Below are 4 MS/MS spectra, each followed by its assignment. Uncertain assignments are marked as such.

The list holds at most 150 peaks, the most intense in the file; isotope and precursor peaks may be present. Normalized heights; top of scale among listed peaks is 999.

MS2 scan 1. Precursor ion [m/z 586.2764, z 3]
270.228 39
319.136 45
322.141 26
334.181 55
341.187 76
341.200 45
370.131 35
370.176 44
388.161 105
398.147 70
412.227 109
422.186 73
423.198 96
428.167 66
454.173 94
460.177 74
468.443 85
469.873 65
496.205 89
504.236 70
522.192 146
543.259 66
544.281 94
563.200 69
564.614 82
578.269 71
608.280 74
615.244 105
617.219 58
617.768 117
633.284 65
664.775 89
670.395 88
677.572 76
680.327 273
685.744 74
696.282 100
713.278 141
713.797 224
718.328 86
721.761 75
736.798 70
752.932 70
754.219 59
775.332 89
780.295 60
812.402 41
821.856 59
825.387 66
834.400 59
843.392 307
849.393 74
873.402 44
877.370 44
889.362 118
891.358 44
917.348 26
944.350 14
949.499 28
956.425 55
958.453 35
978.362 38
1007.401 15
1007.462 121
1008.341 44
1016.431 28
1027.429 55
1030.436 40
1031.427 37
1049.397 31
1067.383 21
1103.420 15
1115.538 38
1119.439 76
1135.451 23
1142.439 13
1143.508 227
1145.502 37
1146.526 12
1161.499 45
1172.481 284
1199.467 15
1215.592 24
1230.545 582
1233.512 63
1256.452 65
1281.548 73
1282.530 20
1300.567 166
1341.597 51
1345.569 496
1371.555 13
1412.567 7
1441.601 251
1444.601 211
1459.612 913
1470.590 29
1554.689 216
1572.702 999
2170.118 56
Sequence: ALLNN(+0.98)SHYYHMAHGK
How sure: about even
Competing matches: ALLN(+0.98)NSHYYHMAHGK (less likely); ALLNNSHYYHMAHGK picked at isotope +1 (less likely)
Ion assignments (first sequence):
m/z 1572.702: y13
m/z 1459.612: y12
m/z 1230.545: y10
m/z 1345.569: y11
m/z 843.392: y7
m/z 680.327: y6
m/z 1441.601: y12-18
m/z 1143.508: y9
m/z 1554.689: y13-18
m/z 412.227: y4
m/z 388.161: internal-SHY
m/z 664.775: y11-17(2+)
m/z 341.187: y3
m/z 543.259: y5
m/z 834.400: y14-18(2+)

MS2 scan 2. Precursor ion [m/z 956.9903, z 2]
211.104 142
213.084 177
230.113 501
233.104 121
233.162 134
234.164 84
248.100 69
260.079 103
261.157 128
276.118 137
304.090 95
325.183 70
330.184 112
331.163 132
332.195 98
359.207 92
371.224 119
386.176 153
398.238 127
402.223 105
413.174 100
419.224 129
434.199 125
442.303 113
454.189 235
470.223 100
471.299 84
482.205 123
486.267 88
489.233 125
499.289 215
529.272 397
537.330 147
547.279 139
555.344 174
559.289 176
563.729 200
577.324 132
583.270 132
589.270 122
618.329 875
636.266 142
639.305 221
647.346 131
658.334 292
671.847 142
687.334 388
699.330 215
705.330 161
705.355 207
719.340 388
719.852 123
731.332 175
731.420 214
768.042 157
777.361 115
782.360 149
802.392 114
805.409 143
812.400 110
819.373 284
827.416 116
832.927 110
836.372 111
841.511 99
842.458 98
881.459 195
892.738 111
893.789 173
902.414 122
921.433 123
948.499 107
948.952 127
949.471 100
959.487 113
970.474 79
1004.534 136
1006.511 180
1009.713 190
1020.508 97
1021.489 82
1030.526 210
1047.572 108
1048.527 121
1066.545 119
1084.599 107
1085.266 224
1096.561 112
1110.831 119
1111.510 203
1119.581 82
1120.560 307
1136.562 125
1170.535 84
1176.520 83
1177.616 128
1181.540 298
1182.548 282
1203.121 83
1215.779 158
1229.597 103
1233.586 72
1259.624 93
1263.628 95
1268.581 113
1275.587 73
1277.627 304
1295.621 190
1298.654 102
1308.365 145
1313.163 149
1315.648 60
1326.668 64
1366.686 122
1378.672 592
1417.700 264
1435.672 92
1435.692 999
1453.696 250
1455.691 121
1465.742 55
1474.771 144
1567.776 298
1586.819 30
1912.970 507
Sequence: IFASQASGFSDALTGLVQT
How sure: almost certain
Competing matches: none
Ion assignments:
m/z 1435.692: b15-18
m/z 618.329: b6
m/z 1378.672: b14-18
m/z 1912.970: precursor
m/z 230.113: y2-18
m/z 529.272: b5-18
m/z 687.334: b7-18
m/z 1277.627: b13-18
m/z 1453.696: b15
m/z 499.289: y5-18
m/z 731.420: y7
m/z 705.355: b7
m/z 1111.510: b11
m/z 1295.621: b13
m/z 547.279: b5
m/z 1004.534: y10
m/z 233.162: a2
m/z 419.224: b4
m/z 261.157: b2
m/z 398.238: internal-GLVQ
m/z 434.199: internal-FASQ
m/z 1366.686: y14
m/z 332.195: b3

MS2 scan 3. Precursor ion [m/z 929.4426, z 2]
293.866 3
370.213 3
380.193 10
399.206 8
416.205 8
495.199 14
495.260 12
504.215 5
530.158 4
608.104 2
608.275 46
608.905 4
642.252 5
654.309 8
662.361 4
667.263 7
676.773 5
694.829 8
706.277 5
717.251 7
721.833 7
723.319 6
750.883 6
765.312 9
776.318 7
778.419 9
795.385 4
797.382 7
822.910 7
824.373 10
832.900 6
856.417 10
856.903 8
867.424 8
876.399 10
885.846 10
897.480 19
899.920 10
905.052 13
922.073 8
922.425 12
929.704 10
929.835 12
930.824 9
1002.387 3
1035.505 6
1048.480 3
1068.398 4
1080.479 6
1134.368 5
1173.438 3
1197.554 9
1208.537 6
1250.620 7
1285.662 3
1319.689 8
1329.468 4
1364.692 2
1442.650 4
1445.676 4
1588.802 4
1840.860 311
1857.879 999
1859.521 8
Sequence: QSISPHKEEVDIHSHD
How sure: about even
Competing matches: none
Ion assignments:
m/z 1857.879: precursor
m/z 608.275: y5
m/z 495.199: y4
m/z 495.260: b5-18
m/z 856.417: y15-18(2+)
m/z 778.419: b7
m/z 856.903: y15-17(2+)
m/z 1250.620: b11
m/z 721.833: y12(2+)
m/z 750.883: b13(2+)
m/z 1208.537: y10
m/z 1080.479: y9
m/z 723.319: y6
m/z 1442.650: y12

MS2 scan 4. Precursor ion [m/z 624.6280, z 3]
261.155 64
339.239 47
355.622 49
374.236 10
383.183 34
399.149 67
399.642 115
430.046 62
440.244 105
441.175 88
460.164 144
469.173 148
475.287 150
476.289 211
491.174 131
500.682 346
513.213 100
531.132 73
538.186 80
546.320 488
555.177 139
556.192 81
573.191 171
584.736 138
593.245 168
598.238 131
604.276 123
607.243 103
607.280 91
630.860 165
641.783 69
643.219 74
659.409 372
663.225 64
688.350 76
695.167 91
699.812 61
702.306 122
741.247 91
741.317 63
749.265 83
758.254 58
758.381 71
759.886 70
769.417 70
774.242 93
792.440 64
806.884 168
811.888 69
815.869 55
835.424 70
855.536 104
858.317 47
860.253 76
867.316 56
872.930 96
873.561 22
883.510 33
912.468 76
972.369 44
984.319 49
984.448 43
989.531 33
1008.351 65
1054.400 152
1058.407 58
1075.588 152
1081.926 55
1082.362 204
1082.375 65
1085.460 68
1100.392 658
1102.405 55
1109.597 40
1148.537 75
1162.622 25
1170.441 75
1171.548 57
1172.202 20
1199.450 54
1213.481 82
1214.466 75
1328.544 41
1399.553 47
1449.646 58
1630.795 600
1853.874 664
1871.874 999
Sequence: EQSDFC(+57.02)PWYIGLPFI
How sure: about even
Competing matches: none
Ion assignments:
m/z 546.320: y5
m/z 659.409: y6
m/z 460.164: b4
m/z 607.243: b5
m/z 749.265: b6-18
m/z 1213.481: b9

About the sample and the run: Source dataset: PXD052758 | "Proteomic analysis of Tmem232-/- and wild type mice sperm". Sample species: Mus musculus. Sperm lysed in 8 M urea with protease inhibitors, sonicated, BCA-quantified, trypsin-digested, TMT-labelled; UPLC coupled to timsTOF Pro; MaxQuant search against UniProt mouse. Digest: trypsin. The instrument in this experiment was timsTOF Pro. Where isotope peaks gave a fragment's charge, it was converted to its singly charged m/z.